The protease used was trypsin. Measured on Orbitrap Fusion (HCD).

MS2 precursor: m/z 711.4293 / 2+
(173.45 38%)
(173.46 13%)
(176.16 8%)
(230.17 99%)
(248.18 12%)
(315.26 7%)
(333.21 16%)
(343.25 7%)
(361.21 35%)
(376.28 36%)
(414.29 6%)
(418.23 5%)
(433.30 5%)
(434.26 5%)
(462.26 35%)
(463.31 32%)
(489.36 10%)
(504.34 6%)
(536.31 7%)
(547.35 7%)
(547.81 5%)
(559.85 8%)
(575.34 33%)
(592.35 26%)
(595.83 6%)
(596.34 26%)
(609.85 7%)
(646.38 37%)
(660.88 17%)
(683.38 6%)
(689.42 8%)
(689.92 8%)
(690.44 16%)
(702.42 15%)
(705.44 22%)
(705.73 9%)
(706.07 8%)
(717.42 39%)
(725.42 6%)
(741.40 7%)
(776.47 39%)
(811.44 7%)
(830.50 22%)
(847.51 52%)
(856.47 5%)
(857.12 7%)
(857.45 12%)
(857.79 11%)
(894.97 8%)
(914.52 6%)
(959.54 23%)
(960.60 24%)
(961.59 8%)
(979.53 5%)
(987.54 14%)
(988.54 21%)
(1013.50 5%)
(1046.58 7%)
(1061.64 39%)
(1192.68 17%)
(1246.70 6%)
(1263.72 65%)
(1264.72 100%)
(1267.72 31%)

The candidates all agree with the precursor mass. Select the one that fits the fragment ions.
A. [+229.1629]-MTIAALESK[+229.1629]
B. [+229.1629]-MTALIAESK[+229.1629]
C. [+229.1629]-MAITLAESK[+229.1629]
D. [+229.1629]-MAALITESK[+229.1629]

[+229.1629]-MTIAALESK[+229.1629], option A. Match counts for b and y ions: 16 for A, 12 for B, 10 for C and 8 for D.

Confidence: 99%
Matched peaks: 230.17: whole tag | 333.21: a1+ | 361.21: b1+ | 376.28: y1+ | 434.26: a2+ | 462.26: b2+ | 463.31: y2+ | 547.35: a3+ | 575.34: b3+ | 592.35: y3+ | 646.38: b4+ | 689.42: a5+ | 702.42: precursor-H2O++ | 705.44: y4+ | 717.42: b5+ | 776.47: y5+ | 830.50: b6+ | 847.51: y6+ | 959.54: b7+ | 960.60: y7+ | 1046.58: b8+ | 1061.64: y8+